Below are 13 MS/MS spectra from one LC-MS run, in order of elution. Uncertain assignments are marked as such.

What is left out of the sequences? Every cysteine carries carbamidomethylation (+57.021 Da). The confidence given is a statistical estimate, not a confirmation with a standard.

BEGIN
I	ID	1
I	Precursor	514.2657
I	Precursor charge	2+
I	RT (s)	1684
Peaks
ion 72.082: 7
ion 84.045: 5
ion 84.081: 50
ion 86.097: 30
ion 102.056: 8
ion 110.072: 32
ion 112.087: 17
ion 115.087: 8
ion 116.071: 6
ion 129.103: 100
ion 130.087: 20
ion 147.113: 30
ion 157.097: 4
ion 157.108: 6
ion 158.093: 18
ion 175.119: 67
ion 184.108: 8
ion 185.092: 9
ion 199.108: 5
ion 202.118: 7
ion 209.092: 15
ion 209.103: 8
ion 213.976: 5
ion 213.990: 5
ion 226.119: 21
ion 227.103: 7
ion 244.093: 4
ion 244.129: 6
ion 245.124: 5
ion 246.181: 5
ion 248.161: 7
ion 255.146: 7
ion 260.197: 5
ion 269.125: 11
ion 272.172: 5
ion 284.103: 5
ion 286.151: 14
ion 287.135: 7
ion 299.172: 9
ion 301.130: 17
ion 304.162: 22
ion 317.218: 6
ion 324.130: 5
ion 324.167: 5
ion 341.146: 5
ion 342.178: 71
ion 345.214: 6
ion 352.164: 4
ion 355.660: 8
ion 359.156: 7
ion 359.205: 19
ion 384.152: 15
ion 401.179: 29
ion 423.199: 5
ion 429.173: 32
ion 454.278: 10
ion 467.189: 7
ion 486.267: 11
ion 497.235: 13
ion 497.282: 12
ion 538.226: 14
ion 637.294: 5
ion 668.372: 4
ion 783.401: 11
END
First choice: DKDVDHAVK isolated at M+1, 0.99
Chemical formula: C43H71N13O16; Explained intensity: 38%; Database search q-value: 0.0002; From protein: Putative aldehyde dehydrogenase AldA (aldA, Q99X54); Organism: Staphylococcus aureus; Stretches of unproven order: D1-K2, V4-D5
Ion assignments: y1-H2O = 129.103 | Imm-K-NH3 = 84.081 | Imm-H = 110.072 | y1 = 147.113 | b2-H2O = 226.119 | y1-NH3 = 130.087 | y7 = 783.401 | y4 = 454.278 | b6^2+ = 355.660 | int(DVDH) = 467.189 | b3 = 359.156 | b2-NH3 = 227.103 | Imm-V = 72.082 | b2 = 244.129 | y3 = 317.218 | y2 = 246.181 | int(VDHA) = 423.199 | int(DHA) = 324.130 | b3-H2O = 341.146 | int(VDH) = 352.164 | y6 = 668.372

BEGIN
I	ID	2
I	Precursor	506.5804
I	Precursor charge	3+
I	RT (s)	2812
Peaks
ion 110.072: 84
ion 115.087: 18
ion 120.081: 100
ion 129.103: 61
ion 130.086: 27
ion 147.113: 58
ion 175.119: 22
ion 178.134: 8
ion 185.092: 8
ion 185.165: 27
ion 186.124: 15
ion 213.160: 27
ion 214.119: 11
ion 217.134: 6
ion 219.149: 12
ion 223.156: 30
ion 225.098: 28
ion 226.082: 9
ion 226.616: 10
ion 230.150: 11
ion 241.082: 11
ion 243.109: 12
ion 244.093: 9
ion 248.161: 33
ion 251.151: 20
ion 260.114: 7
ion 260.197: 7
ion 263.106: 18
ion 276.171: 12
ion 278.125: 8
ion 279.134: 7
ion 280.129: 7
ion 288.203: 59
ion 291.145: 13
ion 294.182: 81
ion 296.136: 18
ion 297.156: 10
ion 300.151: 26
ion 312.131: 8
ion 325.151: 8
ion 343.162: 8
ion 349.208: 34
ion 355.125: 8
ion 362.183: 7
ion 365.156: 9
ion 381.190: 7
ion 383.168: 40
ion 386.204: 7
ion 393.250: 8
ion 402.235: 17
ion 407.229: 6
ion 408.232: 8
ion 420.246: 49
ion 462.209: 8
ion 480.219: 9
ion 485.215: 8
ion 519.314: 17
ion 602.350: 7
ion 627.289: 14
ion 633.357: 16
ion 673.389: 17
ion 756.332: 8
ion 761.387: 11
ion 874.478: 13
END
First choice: ASHSPFEENVATTK, 0.99
Chemical formula: C65H100N18O24; Explained intensity: 57%; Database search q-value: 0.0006; From protein: Fructose-bisphosphate aldolase (fba, P67477); Organism: Staphylococcus aureus; Stretches of unproven order: A1-H3
Ion assignments: Imm-F = 120.081 | Imm-H = 110.072 | y1-H2O = 129.103 | y1 = 147.113 | y4 = 420.246 | b4 = 383.168 | y3 = 349.208 | y2 = 248.161 | int(SH) = 225.098 | y1-NH3 = 130.086 | b3 = 296.136 | y5 = 519.314 | y4-H2O = 402.235 | y6 = 633.357 | int(NV-CO) = 186.124 | b6 = 627.289 | y2-H2O = 230.150 | int(NV) = 214.119 | b5 = 480.219 | int(EN-H2O) = 226.082 | int(EN) = 244.093 | b4-H2O = 365.156 | b3-H2O = 278.125 | int(SP) = 185.092 | b5-H2O = 462.209 | int(SHS) = 312.131 | int(ENV-H2O) = 325.151 | b7 = 756.332 | int(ENV) = 343.162 | int(NVAT) = 386.204

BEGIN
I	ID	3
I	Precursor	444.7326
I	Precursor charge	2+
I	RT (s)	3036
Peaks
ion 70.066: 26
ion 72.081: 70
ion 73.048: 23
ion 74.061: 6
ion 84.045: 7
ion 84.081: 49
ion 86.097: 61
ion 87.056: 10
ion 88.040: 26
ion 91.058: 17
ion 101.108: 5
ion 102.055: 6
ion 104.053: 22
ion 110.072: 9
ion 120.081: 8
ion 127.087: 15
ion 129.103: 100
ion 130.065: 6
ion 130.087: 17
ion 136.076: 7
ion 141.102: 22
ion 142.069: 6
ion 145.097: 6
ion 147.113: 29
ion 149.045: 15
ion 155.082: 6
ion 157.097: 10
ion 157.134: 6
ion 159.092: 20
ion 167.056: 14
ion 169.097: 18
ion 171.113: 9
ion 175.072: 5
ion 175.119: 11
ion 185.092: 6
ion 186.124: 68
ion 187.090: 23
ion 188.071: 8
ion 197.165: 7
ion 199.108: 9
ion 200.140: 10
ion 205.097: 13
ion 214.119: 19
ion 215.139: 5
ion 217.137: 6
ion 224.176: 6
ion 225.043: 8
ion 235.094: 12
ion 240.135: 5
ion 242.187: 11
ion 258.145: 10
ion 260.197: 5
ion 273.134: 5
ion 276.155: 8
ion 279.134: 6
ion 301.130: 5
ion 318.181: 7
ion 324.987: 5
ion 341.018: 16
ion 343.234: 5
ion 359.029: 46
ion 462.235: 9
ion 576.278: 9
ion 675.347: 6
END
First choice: NVVNWEK, 0.85
Chemical formula: C40H61N11O12; Explained intensity: 43%; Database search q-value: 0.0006; From protein: Superoxide dismutase [Mn/Fe] 1 (sodA, P0A0J1); Organism: Staphylococcus aureus; Stretches of unproven order: N1-V2
Ion assignments: y1-H2O = 129.103 | Imm-V = 72.081 | a2 = 186.124 | Imm-K-NH3 = 84.081 | y1 = 147.113 | Imm-W = 159.092 | b2 = 214.119 | y1-NH3 = 130.087 | a1 = 87.056 | y2-H2O = 258.145 | y3 = 462.235 | y4 = 576.278 | y2 = 276.155 | Imm-E-H2O = 84.045 | y5 = 675.347 | Imm-E = 102.055 | Imm-K = 101.108

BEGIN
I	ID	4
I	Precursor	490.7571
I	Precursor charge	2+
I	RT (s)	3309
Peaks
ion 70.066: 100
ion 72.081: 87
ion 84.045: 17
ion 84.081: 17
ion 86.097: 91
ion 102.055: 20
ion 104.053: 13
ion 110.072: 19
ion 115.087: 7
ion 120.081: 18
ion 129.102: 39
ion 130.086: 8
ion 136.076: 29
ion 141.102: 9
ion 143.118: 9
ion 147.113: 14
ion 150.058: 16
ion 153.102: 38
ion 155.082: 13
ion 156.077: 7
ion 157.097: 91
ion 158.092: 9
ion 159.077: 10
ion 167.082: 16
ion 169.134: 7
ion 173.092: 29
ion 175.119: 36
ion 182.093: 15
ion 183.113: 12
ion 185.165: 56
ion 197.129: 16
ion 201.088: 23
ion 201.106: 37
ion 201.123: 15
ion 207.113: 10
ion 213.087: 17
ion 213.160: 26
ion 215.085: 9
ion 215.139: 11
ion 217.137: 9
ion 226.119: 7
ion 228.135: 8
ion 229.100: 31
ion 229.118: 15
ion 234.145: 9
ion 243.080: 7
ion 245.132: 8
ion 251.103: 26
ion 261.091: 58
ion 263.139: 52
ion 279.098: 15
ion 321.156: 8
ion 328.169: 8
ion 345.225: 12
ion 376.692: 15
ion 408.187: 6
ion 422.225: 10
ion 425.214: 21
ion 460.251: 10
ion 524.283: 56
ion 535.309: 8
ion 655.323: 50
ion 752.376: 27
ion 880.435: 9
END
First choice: AELMLSTSK isolated at M+1, 0.65
Ion assignments: Imm-L/I = 86.097 | y1-H2O = 129.102 | a2 = 173.092 | b2 = 201.088 | Imm-E = 102.055 | Imm-E-H2O = 84.045 | Imm-K-NH3 = 84.081 | y1 = 147.113 | Imm-M = 104.053 | y4 = 422.225 | y2 = 234.145 | y1-NH3 = 130.086 | y5 = 535.309

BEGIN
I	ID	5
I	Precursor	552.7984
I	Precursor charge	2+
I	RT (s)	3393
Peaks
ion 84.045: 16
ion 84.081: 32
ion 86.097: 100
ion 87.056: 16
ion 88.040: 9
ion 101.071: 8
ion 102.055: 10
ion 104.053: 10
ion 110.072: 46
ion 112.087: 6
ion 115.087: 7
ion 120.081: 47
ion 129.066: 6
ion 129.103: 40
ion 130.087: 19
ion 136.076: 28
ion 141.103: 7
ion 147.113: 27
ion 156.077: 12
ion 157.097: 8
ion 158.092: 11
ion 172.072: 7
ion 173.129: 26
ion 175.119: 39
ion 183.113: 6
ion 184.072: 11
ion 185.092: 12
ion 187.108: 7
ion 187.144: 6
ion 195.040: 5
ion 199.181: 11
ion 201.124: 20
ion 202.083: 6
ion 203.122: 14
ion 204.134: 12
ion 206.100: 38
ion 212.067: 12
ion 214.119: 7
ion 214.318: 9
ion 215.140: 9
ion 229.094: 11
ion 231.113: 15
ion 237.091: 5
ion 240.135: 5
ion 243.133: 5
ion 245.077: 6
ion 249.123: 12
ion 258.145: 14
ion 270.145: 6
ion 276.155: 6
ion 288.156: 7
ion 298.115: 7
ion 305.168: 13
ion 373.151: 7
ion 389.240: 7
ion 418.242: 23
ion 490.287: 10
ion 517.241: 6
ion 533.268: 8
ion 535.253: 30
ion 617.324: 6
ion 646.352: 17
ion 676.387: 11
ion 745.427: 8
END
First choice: NNSISVTLEK, 0.99
Chemical formula: C46H81N13O18; Explained intensity: 36%; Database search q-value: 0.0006; Stretches of unproven order: S3-I4, S5-V6
Ion assignments: Imm-L/I = 86.097 | y1-H2O = 129.103 | Imm-K-NH3 = 84.081 | y1 = 147.113 | y1-NH3 = 130.087 | a1 = 87.056 | Imm-E-H2O = 84.045 | y2-H2O = 258.145 | b2-NH3 = 212.067 | y6 = 676.387 | b2 = 229.094 | y4 = 490.287 | Imm-E = 102.055 | b3-H2O = 298.115 | int(SIS) = 288.156 | y3 = 389.240 | y2 = 276.155 | int(SIS-H2O) = 270.145

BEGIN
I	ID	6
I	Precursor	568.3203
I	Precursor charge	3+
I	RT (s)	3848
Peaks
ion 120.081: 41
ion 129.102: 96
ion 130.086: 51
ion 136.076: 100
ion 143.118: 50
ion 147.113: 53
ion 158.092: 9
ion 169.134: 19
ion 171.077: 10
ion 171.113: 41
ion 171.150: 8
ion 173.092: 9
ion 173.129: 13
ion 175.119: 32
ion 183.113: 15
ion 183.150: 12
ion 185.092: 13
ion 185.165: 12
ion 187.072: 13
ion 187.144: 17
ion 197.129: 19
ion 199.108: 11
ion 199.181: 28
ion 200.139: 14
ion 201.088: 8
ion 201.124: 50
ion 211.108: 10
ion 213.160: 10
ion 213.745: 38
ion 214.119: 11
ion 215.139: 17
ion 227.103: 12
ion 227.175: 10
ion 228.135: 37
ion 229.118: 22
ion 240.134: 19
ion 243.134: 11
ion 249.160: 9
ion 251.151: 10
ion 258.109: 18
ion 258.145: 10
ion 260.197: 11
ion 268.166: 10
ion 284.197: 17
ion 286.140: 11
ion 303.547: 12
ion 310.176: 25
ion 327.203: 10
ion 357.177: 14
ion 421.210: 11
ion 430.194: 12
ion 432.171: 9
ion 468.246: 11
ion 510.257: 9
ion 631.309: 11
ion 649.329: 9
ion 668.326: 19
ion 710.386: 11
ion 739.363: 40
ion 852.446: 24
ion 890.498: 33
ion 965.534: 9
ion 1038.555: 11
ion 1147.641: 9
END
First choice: VEGAVVEKPVAEAYLK isolated at M+1, 0.90
Chemical formula: C78H128N18O24; Explained intensity: 43%; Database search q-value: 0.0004; Stretches of unproven order: V1-E2, E7-K8, P9-Y14
Ion assignments: Imm-Y = 136.076 | y1-H2O = 129.102 | y1 = 147.113 | y1-NH3 = 130.086 | a2 = 201.124 | int(GAV) = 228.135 | y8 = 890.498 | b2 = 229.118 | int(EGA) = 258.109 | b4 = 357.177 | y2 = 260.197 | int(PVAEA) = 468.246 | int(PVAEAY) = 631.309 | b3 = 286.140 | int(GAVV) = 327.203 | b2-H2O = 211.108 | a3 = 258.145 | int(PVA) = 268.166 | y10 = 1147.641

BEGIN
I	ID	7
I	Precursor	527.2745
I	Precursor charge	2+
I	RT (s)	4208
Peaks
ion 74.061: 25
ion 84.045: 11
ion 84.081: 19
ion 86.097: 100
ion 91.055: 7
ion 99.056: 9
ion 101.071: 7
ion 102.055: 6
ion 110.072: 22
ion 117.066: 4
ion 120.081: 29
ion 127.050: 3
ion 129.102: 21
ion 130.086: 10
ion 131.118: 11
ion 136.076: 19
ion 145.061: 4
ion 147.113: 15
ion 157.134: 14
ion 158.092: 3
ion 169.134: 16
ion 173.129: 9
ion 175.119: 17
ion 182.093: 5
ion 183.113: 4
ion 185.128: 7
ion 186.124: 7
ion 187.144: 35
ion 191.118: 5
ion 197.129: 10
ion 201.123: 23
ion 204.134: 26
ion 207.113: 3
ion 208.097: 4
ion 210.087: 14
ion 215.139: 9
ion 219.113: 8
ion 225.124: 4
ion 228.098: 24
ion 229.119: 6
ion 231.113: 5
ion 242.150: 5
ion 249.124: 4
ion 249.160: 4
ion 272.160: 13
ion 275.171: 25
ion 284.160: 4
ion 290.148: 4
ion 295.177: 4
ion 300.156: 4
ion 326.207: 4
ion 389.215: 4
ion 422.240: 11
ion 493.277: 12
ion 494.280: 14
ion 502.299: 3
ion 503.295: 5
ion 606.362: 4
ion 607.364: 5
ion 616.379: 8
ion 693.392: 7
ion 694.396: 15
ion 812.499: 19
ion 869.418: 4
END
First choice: no confident match

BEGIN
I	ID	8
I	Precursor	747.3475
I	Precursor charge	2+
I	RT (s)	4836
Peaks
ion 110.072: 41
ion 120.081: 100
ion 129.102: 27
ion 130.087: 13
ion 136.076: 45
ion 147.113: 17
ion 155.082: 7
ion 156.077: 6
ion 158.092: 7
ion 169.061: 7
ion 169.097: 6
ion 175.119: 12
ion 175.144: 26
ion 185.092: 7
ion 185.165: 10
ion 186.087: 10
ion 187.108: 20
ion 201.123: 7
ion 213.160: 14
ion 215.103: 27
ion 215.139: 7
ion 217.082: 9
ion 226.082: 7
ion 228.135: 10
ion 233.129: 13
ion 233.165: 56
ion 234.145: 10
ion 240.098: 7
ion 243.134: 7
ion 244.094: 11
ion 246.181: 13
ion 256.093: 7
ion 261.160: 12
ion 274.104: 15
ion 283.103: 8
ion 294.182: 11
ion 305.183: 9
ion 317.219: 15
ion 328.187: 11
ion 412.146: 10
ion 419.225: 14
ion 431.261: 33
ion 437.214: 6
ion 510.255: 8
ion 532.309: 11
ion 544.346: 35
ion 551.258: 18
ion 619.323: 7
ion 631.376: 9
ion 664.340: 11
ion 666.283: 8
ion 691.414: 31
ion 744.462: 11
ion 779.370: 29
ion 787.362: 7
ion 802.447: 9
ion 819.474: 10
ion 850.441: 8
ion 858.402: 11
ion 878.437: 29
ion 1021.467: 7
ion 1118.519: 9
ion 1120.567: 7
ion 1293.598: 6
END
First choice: FIDPYANYSEFK, 0.95
Chemical formula: C72H96N14O21; Explained intensity: 33%; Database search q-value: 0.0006; Stretches of unproven order: F1-I2, N7-Y8, S9-E10
Ion assignments: Imm-F = 120.081 | a2 = 233.165 | Imm-Y = 136.076 | y1-H2O = 129.102 | y1 = 147.113 | y1-NH3 = 130.087 | b2 = 261.160 | y2 = 294.182 | y7 = 858.402 | y9 = 1118.519 | y4 = 510.255 | y6 = 787.362 | y8 = 1021.467

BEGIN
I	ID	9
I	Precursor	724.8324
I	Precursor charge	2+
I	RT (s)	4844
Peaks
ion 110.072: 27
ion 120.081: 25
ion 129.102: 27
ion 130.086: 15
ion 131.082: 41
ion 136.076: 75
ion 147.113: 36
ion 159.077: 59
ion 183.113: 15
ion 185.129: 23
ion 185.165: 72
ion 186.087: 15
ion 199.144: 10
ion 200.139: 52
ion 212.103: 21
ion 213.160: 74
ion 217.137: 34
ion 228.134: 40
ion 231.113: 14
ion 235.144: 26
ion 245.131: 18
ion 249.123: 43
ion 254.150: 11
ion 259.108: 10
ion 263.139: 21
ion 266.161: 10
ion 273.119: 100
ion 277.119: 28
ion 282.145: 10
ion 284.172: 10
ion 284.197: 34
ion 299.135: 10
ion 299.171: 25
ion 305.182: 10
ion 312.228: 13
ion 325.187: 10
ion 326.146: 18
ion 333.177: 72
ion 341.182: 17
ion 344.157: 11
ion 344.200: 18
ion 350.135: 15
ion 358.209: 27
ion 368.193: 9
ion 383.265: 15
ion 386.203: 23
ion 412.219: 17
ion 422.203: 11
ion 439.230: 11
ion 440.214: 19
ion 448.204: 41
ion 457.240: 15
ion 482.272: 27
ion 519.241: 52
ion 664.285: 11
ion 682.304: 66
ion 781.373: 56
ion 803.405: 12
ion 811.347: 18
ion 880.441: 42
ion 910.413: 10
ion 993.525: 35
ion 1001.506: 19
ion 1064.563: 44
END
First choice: EFVYVFDDEASK, 0.85
Chemical formula: C67H93N13O23; Explained intensity: 17%; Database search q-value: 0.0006; From protein: GMP synthase [glutamine-hydrolyzing] (guaA, P64296); Organism: Staphylococcus aureus; Stretches of unproven order: E1-F2, V3-Y4, D7-E9, A10-S11
Ion assignments: Imm-Y = 136.076 | a2 = 249.123 | y1 = 147.113 | b2 = 277.119 | y1-H2O = 129.102 | Imm-F = 120.081 | y7 = 811.347 | y1-NH3 = 130.086 | y6 = 664.285 | y3 = 305.182 | b2-H2O = 259.108 | y8 = 910.413

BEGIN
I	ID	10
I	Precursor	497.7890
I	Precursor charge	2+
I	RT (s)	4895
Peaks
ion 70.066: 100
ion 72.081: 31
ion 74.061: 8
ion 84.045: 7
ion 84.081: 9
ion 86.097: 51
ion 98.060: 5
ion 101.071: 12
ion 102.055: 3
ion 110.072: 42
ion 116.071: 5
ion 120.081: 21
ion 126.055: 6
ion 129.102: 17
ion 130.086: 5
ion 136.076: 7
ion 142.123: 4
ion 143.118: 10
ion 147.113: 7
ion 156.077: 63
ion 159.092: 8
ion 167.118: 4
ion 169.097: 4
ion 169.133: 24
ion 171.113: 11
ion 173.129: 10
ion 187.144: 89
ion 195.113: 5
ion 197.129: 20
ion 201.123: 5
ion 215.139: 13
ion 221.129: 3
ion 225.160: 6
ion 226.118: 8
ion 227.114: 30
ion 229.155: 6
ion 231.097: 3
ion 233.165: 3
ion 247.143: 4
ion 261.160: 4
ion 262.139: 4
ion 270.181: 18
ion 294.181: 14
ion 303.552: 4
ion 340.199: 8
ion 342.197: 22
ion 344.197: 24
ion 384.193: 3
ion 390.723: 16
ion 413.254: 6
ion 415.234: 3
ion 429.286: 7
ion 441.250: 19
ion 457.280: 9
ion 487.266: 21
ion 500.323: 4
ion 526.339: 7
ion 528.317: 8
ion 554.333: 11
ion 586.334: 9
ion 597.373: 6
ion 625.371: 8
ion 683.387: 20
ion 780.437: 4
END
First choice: TLPPVFIAH, 0.99
Chemical formula: C49H75N11O11; Explained intensity: 73%; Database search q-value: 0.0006; Stretches of unproven order: T1-L2
Ion assignments: Imm-P = 70.066 | a2 = 187.144 | y1 = 156.077 | Imm-L/I = 86.097 | Imm-H = 110.072 | Imm-V = 72.081 | y2 = 227.114 | int(PVF) = 344.197 | y6^2+ = 342.197 | Imm-F = 120.081 | y4 = 487.266 | y6 = 683.387 | b2-H2O = 197.129 | int(PPVF) = 441.250 | y7^2+ = 390.723 | b3-H2O = 294.181 | b2 = 215.139 | int(PPVFI) = 554.333 | y5 = 586.334 | int(PVFI) = 457.280 | int(PPVFIA) = 625.371 | y3 = 340.199 | a1 = 74.061 | int(PVFIA) = 528.317 | int(PP) = 195.113 | y7 = 780.437 | int(VF) = 247.143 | int(FI) = 261.160 | int(PP-CO) = 167.118 | int(FI-CO) = 233.165

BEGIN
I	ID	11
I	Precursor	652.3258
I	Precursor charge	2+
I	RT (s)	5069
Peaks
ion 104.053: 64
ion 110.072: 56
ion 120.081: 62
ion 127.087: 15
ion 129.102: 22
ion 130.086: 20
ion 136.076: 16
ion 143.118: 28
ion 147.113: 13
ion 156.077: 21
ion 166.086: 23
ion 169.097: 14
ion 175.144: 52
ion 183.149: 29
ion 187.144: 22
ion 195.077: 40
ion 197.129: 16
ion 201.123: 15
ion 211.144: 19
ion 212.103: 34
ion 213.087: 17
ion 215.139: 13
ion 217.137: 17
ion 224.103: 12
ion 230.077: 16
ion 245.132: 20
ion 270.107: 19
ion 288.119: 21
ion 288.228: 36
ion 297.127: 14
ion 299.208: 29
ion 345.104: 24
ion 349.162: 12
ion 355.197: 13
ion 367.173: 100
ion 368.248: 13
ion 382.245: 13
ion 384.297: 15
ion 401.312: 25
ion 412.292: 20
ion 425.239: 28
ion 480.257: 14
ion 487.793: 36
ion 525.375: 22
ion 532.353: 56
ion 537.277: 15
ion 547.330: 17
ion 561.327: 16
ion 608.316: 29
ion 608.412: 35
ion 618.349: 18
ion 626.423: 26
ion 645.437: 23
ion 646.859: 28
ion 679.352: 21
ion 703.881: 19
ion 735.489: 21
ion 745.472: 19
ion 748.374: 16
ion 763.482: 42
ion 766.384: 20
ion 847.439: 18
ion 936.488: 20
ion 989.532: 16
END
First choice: SALQHAASVAAMF, 0.90
Chemical formula: C57H90N16O17S; Explained intensity: 29%; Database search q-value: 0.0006; Stretches of unproven order: S1-H5, V9-A10
Ion assignments: int(HAAS) = 367.173 | Imm-M = 104.053 | Imm-F = 120.081 | Imm-H = 110.072 | b6 = 608.316 | y1 = 166.086 | b7 = 679.352 | b10 = 936.488 | b8 = 766.384 | b9-H2O = 847.439 | b8-H2O = 748.374 | b5 = 537.277 | y2 = 297.127

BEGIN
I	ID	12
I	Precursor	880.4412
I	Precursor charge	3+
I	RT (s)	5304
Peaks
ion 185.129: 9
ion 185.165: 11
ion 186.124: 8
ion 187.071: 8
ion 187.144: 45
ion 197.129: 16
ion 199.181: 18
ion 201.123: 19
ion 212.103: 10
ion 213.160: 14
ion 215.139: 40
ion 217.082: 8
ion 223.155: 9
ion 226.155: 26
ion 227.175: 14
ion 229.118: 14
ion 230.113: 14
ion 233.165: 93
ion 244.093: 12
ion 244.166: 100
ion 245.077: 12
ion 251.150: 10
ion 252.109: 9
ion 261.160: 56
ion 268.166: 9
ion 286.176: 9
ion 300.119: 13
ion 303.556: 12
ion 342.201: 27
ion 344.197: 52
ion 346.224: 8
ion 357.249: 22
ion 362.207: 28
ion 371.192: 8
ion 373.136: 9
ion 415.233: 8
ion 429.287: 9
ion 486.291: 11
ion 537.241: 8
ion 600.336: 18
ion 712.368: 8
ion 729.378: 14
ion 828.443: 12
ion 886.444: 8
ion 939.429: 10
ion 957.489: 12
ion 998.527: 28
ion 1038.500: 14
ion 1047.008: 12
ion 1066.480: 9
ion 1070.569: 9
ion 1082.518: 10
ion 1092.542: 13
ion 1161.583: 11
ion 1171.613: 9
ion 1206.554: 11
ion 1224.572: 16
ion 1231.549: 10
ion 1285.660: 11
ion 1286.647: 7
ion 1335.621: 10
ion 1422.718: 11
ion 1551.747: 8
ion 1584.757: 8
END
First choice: FLTIATGYYGQHN(deam)TLEVEGADLPK isolated at M+1, 0.55; FLTIATGYYGQ(deam)HNTLEVEGADLPK isolated at M+1, 0.35
Ion assignments (best match): y2 = 244.166 | a2 = 233.165 | b2 = 261.160 | b3-H2O = 344.197 | int(LT-CO) = 187.144 | int(LT) = 215.139 | b3 = 362.207 | int(LEV) = 342.201 | y2-H2O = 226.155 | y3 = 357.249 | int(EV-CO) = 201.123 | y6 = 600.336 | int(LT-H2O) = 197.129 | int(ATG) = 230.113 | int(EV) = 229.118 | y7 = 729.378 | y9 = 957.489 | int(GAD) = 244.093 | y8 = 828.443 | y19^2+ = 1047.008 | y20^2+ = 1082.518 | b12-NH3 = 1335.621 | int(ATG-H2O) = 212.103 | int(IA) = 185.129 | int(TIA) = 286.176 | y11 = 1171.613 | int(EGAD) = 373.136 | int(TIA-H2O) = 268.166 | y10 = 1070.569 | int(N(deam)T) = 217.082 | y13^2+ = 712.368 | y14 = 1551.747 | y16^2+ = 886.444 | int(EG) = 187.071 | y12 = 1286.647

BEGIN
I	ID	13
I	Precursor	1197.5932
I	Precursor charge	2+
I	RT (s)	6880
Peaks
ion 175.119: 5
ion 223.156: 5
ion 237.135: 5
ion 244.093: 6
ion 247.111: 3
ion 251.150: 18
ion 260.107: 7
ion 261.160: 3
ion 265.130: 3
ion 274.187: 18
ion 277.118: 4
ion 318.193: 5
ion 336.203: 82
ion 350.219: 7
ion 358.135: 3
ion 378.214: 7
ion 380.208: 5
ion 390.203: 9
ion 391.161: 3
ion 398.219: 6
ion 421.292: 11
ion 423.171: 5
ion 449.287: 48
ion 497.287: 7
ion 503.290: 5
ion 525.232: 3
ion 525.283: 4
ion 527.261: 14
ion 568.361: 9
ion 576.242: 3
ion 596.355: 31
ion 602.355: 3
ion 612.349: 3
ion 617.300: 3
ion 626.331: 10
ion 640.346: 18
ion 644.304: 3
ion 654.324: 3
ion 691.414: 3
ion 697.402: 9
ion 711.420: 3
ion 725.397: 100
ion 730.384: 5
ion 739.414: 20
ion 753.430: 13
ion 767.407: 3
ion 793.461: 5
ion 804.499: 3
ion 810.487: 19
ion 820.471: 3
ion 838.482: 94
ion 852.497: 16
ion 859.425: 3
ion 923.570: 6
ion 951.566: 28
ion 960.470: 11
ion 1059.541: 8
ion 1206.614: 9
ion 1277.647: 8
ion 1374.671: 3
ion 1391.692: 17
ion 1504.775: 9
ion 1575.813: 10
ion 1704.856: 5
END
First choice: IANENFEALNAFVTELNNDVR isolated at M+1, 0.90
Chemical formula: C104H161N29O36; Explained intensity: 14%; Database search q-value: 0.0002; Stretches of unproven order: I1-F6, N17-D19
Ion assignments: y2 = 274.187 | y12 = 1391.692 | y8 = 960.470 | y14 = 1575.813 | y13 = 1504.775 | y10 = 1206.614 | y11 = 1277.647 | y9 = 1059.541 | y15 = 1704.856 | y1 = 175.119 | y6 = 730.384 | y5 = 617.300 | b5-NH3 = 525.232 | y12-NH3 = 1374.671 | y7 = 859.425

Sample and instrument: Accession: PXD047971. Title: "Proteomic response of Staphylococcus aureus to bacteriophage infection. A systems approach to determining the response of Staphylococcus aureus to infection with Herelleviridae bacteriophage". The sample under study is from Staphylococcus aureus. Conditions of this sample: strain: SA191REV (sequence type 239); material: cells; medium: LB. The sample was digested using trypsin. What were the spectra measured on? Q Exactive HF.